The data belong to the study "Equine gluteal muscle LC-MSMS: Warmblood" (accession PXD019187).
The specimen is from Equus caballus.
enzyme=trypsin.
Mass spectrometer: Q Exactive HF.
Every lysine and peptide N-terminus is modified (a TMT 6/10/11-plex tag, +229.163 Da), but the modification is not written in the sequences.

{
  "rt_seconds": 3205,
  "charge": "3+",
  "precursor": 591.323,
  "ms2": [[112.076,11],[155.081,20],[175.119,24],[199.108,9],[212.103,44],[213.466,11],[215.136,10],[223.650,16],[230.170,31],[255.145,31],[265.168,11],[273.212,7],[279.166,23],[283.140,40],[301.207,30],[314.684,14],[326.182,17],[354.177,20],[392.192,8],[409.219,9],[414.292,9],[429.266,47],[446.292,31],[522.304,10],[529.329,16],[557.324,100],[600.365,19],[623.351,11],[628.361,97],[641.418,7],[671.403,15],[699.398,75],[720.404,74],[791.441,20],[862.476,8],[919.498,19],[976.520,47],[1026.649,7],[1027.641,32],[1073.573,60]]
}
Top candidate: AQQAAPGGAAPTIFSR, 99%
Modifications: only the fixed ones
Theoretical neutral mass: 1770.9580 Da
Intensity explained: 80%
Source protein: Histidine triad nucleotide binding protein 2 (HINT2, F7D5N4)
Species: Equus caballus
Precursor neutral mass: 1770.947 Da
Assigned peaks: 175.119 [y(1)], 409.219 [y(3)], 522.304 [y(4)], 623.351 [y(5)], 720.404 [y(6)], 791.441 [y(7)], 862.476 [y(8)], 919.498 [y(9)], 976.520 [y(10)], 1073.573 [y(11)], 301.207 [b(1)], 429.266 [b(2)], 557.324 [b(3)], 628.361 [b(4)], 699.398 [b(5)], 392.192 [y(3)-NH3], 273.212 [a(1)], 529.329 [a(3)], 600.365 [a(4)], 671.403 [a(5)], 155.081 [internal PG], 199.108 [internal PT], 212.103 [internal PGG], 215.136 [internal TI], 283.140 [internal APGG], 354.177 [internal PGGAA], 230.170 [whole tag]